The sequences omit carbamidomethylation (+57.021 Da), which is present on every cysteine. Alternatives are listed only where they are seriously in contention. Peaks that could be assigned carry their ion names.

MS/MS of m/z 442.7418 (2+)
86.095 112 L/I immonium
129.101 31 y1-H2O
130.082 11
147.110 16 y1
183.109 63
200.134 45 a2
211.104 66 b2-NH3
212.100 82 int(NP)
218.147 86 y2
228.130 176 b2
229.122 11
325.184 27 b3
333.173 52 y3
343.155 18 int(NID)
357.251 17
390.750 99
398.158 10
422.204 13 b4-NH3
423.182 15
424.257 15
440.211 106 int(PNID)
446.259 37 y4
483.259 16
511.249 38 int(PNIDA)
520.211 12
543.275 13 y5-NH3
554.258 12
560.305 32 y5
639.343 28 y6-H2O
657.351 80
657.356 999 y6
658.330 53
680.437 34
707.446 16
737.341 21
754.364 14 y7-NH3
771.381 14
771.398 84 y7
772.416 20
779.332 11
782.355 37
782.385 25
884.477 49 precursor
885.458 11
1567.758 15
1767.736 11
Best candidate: INPNIDAK (confidence 0.99)
Formula: C38H65N11O13 | Calculated monoisotopic mass: 883.4763 Da | Mass error: -8.2 ppm | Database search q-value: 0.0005 | Neutral mass: 883.469 Da

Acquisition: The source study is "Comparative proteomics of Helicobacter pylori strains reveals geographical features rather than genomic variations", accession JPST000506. The study profiles the whole proteomes of 7 Helicobacter pylori strains by LC-MS/MS. It searches the data against a non-redundant tryptic peptide database built from 52 sequenced H. pylori genomes, so that strains without a sequenced genome can also be analysed. Strains are clustered by proteome profile and compared with genome-based clustering, and phosphorylation sites are identified. Sample conditions: organism: Helicobacter pylori. The digest was prepared with trypsin.